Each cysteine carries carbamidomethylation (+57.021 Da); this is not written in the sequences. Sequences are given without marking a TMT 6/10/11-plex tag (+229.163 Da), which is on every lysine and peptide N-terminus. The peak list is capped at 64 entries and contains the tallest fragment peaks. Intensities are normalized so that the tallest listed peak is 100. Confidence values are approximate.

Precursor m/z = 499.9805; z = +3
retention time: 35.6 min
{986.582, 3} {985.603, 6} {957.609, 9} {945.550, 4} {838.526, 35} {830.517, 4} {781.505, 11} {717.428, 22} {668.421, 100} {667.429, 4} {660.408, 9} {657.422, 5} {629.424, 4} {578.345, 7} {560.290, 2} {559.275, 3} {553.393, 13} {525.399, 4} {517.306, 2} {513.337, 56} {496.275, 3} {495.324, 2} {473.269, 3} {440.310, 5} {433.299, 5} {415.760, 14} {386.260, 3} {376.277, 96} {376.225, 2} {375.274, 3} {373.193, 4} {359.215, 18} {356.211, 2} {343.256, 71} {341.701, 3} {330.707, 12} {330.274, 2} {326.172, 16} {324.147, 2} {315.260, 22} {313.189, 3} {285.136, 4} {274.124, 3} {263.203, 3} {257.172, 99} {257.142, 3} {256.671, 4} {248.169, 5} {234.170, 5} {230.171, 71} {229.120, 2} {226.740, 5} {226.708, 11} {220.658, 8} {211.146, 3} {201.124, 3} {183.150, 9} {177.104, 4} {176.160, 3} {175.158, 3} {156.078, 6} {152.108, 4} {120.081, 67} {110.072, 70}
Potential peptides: {"LPIDLGFHK": "99%"}
Mods: only the fixed ones; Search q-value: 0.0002; Neutral mass: 1496.920 Da
Peak identities:
m/z 110.072: imm H
m/z 120.081: imm F
m/z 183.150: internal PI-CO
m/z 201.124: internal ID-CO
m/z 211.146: internal PI
m/z 229.120: internal ID
m/z 230.171: whole tag
m/z 257.142: internal FH-CO
m/z 257.172: y2^2
m/z 285.136: internal FH
m/z 315.260: a1
m/z 326.172: internal PID
m/z 330.707: y3^2
m/z 343.256: b1
m/z 359.215: y4^2
m/z 376.277: y1
m/z 415.760: y5^2
m/z 440.310: b2
m/z 473.269: y6^2
m/z 495.324: y2-H2O
m/z 496.275: internal PIDLG
m/z 513.337: y2
m/z 525.399: a3
m/z 553.393: b3
m/z 578.345: y8^2
m/z 660.408: y3
m/z 668.421: b4
m/z 717.428: y4
m/z 781.505: b5
m/z 830.517: y5
m/z 838.526: b6
m/z 957.609: a7
m/z 985.603: b7

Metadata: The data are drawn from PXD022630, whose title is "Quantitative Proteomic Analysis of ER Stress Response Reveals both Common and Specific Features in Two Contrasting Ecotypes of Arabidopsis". Sample organism: Arabidopsis thaliana. Experimental condition: material: whole seedlings. The peptides come from proteins digested with trypsin. The peptide ions were fragmented by HCD; the mass spectrometer was Q Exactive.